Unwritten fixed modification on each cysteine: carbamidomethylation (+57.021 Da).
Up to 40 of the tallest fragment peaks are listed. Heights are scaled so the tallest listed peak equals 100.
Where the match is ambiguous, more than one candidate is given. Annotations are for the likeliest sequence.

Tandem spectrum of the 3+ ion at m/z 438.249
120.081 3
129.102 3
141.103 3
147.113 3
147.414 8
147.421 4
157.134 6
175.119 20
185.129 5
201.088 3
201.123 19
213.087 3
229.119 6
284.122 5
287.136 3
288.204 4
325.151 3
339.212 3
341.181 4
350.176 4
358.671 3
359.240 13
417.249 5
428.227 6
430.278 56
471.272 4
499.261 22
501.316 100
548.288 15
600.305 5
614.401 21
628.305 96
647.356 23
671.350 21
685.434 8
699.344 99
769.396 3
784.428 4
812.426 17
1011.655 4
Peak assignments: y1 = 175.119; y2 = 288.204; y3 = 359.240; y4 = 430.278; y5 = 501.316; y6 = 614.401; y7 = 685.434; b4 = 428.227; b5 = 499.261; b6 = 628.305; b7 = 699.344; b7^2 = 350.176; b8 = 812.426; a5 = 471.272; a7 = 671.350; a8 = 784.428; int. AL-CO = 157.134; int. AL = 185.129; int. EA = 201.088
Possible peptides: {"REAAAEALAAALR": 0.99}
PTMs: none
Chemical formula: C55H97N19O18
Calculated monoisotopic mass: 1311.7259 Da
Intensity explained: 80%
Cleavages seen: 9 of 12
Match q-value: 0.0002
Order taken from the database: R1-A4

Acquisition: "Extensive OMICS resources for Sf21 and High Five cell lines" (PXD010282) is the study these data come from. The study's record names Spodoptera frugiperda and Trichoplusia ni. Conditions of this sample: strain: High Five; material: cells; extract: tryptic peptides, high pH reversed-phase prefractionated; method: MaxQuant Andromeda peak list, HCD FTMS. Proteins were subjected to digestion with trypsin. Where isotope peaks gave a fragment's charge, it was converted to its singly charged m/z.